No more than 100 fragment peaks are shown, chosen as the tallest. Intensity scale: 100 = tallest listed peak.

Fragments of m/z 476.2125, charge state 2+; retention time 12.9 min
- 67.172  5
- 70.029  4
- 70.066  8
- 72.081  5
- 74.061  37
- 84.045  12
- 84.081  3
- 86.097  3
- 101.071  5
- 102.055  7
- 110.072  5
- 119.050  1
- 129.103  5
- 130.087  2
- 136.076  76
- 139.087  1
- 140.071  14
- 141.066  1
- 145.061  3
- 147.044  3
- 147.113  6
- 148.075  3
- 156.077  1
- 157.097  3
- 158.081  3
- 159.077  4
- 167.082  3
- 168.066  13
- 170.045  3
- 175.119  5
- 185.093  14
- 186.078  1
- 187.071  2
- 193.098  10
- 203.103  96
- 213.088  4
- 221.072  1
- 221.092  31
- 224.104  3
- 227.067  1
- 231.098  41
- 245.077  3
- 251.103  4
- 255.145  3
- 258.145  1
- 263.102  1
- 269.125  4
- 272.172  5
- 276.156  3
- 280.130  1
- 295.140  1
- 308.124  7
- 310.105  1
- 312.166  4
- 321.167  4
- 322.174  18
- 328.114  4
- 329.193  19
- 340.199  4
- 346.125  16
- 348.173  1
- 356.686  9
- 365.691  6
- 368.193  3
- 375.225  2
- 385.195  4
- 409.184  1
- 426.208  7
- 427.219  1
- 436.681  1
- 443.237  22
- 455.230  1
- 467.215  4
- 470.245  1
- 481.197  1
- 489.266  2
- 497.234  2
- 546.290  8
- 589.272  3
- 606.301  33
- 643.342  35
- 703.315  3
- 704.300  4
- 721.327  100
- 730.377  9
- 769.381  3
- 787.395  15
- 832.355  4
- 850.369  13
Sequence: TEDYNGPR 0.99
Error: +1.1 ppm
Cleavages seen: 7 of 7
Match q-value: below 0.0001
Protein match: protein disulfide-isomerase (NEZAVI_LOCUS14255, A0A9P0HP00)
Precursor neutral mass: 950.410 Da
Fragment assignments: {"y_1": 175.12, "y_2": 272.17, "y_3": 329.19, "y_4": 443.24, "y_5": 606.30, "y_6": 721.33, "y_7": 850.37, "b_2": 231.10, "b_3": 346.13, "y_2-17": 255.15, "y_3-17": 312.17, "y_4-17": 426.21, "y_5-17": 589.27, "y_5-17^2+": 295.14, "y_6-18": 703.32, "y_6-17": 704.30, "y_7-18": 832.36, "b_2-18": 213.09, "b_3-18": 328.11, "a_1": 74.06, "a_2": 203.10, "internal ED-18": 227.07, "internal ED": 245.08, "internal NGP": 269.13, "immonium P": 70.07, "immonium E-18": 84.05, "immonium E": 102.06, "immonium Y": 136.08}
Probably co-isolated: YGSPGNVEK (2+), giving y_1 147.11, b_2 221.09, y_2 276.16, b_3 308.12, y_3 375.23, y_4 489.27, y_5 546.29, y_6 643.34, y_7 730.38, y_8 787.40

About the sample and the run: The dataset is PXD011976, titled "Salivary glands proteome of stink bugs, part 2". Organism: Nezara viridula. Protease: trypsin. Spectra from Q Exactive Plus.